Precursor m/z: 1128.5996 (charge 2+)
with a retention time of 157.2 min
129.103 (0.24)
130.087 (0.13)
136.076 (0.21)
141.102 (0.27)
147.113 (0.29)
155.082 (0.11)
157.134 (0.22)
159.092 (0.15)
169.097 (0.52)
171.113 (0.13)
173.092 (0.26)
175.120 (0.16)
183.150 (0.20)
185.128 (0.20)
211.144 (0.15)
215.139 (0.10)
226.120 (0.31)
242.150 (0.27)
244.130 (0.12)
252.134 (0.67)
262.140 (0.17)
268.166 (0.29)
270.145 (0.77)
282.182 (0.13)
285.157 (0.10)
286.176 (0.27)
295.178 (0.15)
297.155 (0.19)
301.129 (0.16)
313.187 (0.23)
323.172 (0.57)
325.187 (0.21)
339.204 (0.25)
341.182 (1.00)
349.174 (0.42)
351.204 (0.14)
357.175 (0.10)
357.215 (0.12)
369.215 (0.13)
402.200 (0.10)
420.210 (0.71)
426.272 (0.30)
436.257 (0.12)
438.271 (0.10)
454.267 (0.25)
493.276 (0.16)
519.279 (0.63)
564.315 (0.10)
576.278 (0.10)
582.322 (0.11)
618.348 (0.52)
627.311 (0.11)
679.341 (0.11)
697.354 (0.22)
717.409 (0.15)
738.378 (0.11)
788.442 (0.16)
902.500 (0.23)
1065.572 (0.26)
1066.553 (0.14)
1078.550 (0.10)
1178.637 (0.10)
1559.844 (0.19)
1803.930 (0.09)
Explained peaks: y1-18 at 129.103, y1-17 at 130.087, immonium Y at 136.076, a2 at 141.102, y1 at 147.113, internal GP at 155.082, internal AL-28 at 157.134, b2 at 169.097, internal LG at 171.113, internal AT at 173.092, internal PL-28 at 183.150, internal AL at 185.128, internal PL at 211.144, a3 at 242.150, y2-18 at 244.130, b3-18 at 252.134, y2 at 262.140, internal GPL at 268.166, b3 at 270.145, internal NAV at 285.157, internal TAL at 286.176, a4 at 313.187, b4-18 at 323.172, internal PLN at 325.187, b4 at 341.182, y3 at 349.174, internal LGAD at 357.175, internal ATAL at 357.215, y4-18 at 402.200, y4 at 420.210, a5 at 426.272, b5-18 at 436.257, internal PLNL at 438.271, b5 at 454.267, b6-18 at 493.276, y5 at 519.279, b7-18 at 564.315, b7 at 582.322, y6 at 618.348, b8-18 at 679.341, b8 at 697.354, y7 at 717.409, y9 at 902.500, b12 at 1078.550, y11 at 1178.637, y15 at 1559.844
Potential peptides:
#1 PATALGADGPLNLYNAVVVASDK | almost certain
Bond coverage: 15 of 22; Precursor neutral mass: 2255.185 Da

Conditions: The study's record names Candida albicans and Proteus mirabilis HI4320. The sample: strain: HI4320; medium: KBM cell culture medium; treatment: none (unconditioned medium); time: 5 h. The proteins underwent trypsin digestion. The spectra were recorded on Q Exactive HF.